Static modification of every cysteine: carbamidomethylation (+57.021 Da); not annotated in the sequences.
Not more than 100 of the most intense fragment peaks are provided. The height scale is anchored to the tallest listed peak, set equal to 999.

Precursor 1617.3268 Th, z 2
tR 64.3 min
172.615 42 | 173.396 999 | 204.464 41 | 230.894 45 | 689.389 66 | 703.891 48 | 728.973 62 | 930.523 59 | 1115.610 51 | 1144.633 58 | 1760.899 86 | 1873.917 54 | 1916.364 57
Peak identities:
- y(7), 689.389
- y(10), 930.523
- y(12), 1144.633
- y(18), 1760.899
Peptide: CSISASEVVNSIILSDSIVDDVGAIEGSVIGK (low, 60%)
Neutral mass: 3232.639 Da

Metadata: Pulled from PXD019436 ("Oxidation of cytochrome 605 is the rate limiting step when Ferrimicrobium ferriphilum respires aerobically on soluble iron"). Taxonomy: Ferrimicrobium acidiphilum DSM 19497. Conditions of this sample: run type: fraction series; strain: DSM 19497; material: cells; fraction: basic reverse phase fraction 12. The protein sample was treated with trypsin for digestion. The peptide ions were fragmented by HCD; the mass spectrometer was Orbitrap Fusion.